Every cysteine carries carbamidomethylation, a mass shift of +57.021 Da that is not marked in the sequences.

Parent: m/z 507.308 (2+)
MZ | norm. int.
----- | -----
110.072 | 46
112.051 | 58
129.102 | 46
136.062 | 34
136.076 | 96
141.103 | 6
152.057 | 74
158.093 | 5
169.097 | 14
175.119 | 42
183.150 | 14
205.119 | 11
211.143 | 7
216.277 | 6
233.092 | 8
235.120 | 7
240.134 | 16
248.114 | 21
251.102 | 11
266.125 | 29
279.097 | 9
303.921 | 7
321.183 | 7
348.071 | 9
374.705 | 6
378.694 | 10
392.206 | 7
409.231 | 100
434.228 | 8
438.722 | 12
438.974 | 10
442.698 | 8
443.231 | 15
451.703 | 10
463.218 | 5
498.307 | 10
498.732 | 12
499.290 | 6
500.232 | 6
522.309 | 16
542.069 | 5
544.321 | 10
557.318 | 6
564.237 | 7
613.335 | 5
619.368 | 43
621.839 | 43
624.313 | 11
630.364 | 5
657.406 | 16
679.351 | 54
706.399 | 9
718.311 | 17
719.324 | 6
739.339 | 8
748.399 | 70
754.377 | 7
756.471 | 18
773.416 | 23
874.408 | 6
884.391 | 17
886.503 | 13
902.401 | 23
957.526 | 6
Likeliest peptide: EKVLQQIR
Probability correct: 90%
Mods: none
Elemental formula: C44H80N14O13
Monoisotopic mass: 1012.6029 Da
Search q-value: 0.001
From protein: Interferon gamma inducible protein 47 (Ifi47, Q99M59)
Residues: 208-215
Species: Mus musculus
Measured neutral mass: 1012.601 Da
Labelled peaks:
158.09	y1-NH3
175.12	y1
240.13	b2-H2O
498.31	precursor-H2O^2
544.32	y4
657.41	y5
756.47	y6

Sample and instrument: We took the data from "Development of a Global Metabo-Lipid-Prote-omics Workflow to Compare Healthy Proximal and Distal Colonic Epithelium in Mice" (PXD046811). The sample comes from Mus musculus. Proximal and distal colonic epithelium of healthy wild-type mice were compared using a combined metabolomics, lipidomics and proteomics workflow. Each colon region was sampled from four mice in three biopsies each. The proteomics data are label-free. The sample: genotype: wild type; health: healthy. Enzyme used for proteolysis: trypsin. Run on Q Exactive HF-X, fragmented with HCD.